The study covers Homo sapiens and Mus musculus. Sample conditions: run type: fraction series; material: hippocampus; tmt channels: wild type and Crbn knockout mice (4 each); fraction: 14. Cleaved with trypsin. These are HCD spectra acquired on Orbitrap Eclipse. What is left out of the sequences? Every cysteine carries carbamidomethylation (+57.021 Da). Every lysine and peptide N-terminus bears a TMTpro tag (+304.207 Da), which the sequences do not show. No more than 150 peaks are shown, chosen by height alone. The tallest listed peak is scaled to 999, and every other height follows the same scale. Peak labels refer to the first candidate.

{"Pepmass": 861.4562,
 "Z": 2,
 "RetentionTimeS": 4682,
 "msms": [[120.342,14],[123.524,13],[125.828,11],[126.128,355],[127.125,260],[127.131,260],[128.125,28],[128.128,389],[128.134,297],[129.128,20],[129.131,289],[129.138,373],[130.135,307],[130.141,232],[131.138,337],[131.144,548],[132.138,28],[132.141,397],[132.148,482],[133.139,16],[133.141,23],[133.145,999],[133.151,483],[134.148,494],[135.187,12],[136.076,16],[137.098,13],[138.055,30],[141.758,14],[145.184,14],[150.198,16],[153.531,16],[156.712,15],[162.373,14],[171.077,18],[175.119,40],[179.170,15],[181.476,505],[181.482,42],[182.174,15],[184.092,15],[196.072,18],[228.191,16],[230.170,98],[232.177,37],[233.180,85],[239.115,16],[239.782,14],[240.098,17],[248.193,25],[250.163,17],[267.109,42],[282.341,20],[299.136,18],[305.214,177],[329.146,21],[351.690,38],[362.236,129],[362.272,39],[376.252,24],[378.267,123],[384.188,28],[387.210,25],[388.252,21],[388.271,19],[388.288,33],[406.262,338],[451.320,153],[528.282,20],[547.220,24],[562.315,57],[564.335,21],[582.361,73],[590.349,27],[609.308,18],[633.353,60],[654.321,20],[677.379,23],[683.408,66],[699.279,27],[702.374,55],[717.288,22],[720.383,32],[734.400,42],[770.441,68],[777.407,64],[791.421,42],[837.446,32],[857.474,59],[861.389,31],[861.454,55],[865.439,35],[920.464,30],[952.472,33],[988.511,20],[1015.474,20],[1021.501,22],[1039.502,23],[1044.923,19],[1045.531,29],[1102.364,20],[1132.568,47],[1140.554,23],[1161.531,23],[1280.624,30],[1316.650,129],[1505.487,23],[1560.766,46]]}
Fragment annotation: 133.145 is reporter ion, 131.144 is reporter ion, 134.148 is reporter ion, 133.151 is reporter ion, 132.148 is reporter ion, 132.141 is reporter ion, 128.128 is reporter ion, 129.138 is reporter ion, 126.128 is reporter ion, 406.262 is b(1), 131.138 is reporter ion, 130.135 is reporter ion, 128.134 is reporter ion, 129.131 is reporter ion, 127.125 is reporter ion, 127.131 is reporter ion, 130.141 is reporter ion, 305.214 is tag ion, 451.320 is y(1), 1316.650 is y(10), 378.267 is a(1), 582.361 is y(2), 770.441 is y(4), 683.408 is y(3), 857.474 is y(5), 861.454 is prec(2+), 1132.568 is y(8), 734.400 is b(5), 865.439 is b(6), 952.472 is b(7), 837.446 is a(6), 1045.531 is y(7), 132.138 is reporter ion, 128.125 is reporter ion, 590.349 is b(3), 547.220 is internal PSSGMS, 1039.502 is b(8), 677.379 is b(4), 1140.554 is b(9), 133.141 is reporter ion, 1021.501 is b(8)-18, 329.146 is internal PSSG, 129.128 is reporter ion, 988.511 is y(6), 133.139 is reporter ion
Top candidate: TPSSGMSSTMK
Probability: 99%
Modified residues: only the fixed ones | Calculated monoisotopic mass: 1720.8985 Da | Cleavages seen: 9 of 10 | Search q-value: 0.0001 | Measured neutral mass: 1720.898 Da | Order not shown by the fragments: P2-S3